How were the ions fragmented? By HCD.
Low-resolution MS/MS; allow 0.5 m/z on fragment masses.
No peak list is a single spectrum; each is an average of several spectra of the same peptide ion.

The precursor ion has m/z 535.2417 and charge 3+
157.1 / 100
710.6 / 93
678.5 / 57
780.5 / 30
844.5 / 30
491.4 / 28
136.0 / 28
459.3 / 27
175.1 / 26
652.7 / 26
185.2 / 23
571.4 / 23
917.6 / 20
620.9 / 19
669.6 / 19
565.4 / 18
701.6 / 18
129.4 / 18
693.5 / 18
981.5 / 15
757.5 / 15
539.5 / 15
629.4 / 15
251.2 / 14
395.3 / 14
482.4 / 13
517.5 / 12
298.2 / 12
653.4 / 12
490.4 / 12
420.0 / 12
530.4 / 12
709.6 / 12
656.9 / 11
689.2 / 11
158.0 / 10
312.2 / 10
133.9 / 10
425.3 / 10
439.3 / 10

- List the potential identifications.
  * ALDYC[Carbamidomethyl]HSQGIM[Oxidation]HR, 0.99

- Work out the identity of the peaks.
  175.1 (y1), 312.2 (y2), 459.3 (y3), 629.4 (y5), 757.5 (y6), 844.5 (y7), 981.5 (y8), 491.4 (y8^2+), 571.4 (y9^2+), 652.7 (y10^2+), 710.6 (y11^2+), 185.2 (b2), 482.4 (y8-H2O^2+), 157.1 (a2 or y1-H2O)

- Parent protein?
  Casein kinase II subunit alpha (ACK2, P28523), residues 138 to 150.

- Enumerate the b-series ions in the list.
  b2.